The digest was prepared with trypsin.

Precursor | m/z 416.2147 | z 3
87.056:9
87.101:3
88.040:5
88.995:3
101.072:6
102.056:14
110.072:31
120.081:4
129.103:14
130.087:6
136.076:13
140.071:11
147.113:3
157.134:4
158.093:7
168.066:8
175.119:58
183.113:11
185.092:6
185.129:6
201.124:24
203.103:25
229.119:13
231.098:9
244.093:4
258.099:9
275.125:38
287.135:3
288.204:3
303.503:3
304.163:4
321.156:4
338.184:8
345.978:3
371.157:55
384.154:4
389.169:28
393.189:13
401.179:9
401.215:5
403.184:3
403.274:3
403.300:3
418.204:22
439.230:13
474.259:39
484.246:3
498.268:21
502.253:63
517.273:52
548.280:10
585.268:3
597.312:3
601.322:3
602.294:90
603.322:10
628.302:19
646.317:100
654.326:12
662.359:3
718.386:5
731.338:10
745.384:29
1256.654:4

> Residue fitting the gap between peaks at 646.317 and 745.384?
gap=99.067; residue=valine (V); residue mass=99.068

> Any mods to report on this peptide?
None.

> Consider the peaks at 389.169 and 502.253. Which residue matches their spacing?
Difference 113.084, in line with leucine or isoleucine (L/I) (residue mass 113.084).

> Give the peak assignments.
175.119: y1
304.163: y2
418.204: y3
517.273: y4
646.317: y5
745.384: y6
275.125: b2
389.169: b3
502.253: b4
601.322: b5
158.093: y1-NH3
287.135: y2-NH3
401.179: y3-NH3
628.302: y5-H2O
371.157: b3-H2O
484.246: b4-H2O
474.259: a4
201.124: int VE-CO
229.119: int VE
244.093: int NE
87.056: immonium N
102.056: immonium E
110.072: immonium H

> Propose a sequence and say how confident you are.
HHNIVEVNER
Estimated probability: 0.99
Lower-ranked matches: none close

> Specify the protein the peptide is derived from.
Serine/arginine repetitive matrix protein 2 (A0A5K4F856), residues 365 to 374 (not unique: other genes encoding it, 1).